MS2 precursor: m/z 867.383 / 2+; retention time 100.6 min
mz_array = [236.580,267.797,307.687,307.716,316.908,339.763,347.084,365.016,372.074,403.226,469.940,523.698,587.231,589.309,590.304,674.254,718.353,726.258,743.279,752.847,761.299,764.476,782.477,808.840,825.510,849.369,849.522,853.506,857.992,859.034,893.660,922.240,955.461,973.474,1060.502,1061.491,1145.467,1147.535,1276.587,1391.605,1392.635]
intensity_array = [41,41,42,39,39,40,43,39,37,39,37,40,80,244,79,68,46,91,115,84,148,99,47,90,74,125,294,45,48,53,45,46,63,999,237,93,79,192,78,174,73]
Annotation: y3 +ERV 403.226, y4 +W 589.309, y5 +E 718.353, y8 +PGT 973.474, y9 +S 1060.502, y10 +S 1147.535, y11 +E 1276.587, y12 +D 1391.605, y13 2+ +I 752.847, b5 587.231, b6 +S 674.254, b7 +S 761.299, b11 1145.467, b14 2+ +WER 808.840, y8-H2O 955.461, b7-H2O 743.279
Possible identities:
#1 NDIDESSPGTEWERV	very high, 99%
Modified residues: none
Molecular formula: C72H108N20O30
Calculated mass: 1732.7540 Da
Backbone bonds with an ion: 10 of 14
Protein: Clathrin light chain A (CLTA, P09496)
Protein positions: 200-214
Taxon: Homo sapiens
Observed mass: 1732.751 Da
Residues whose order the peaks leave open: N1-D2, P8-T10, E13-R14

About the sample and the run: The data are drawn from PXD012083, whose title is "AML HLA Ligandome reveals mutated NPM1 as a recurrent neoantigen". The sample analysed here came from Homo sapiens. Cell lysis, HLA class I capture with W6/32 or HLA-DR capture with L243 on Protein A Sepharose, acetic acid elution, MWCO filtration, C18 StageTip desalting; nanoLC-MS/MS on in-house C18 columns, Orbitrap Elite (patients) or Fusion Lumos (cell lines). The sample: material: peripheral blood mononuclear cells; clinical group: acute myeloid leukemia; extract: HLA-bound peptides (immunoprecipitation). Protease digestion: not performed. Fragmentation type: CID.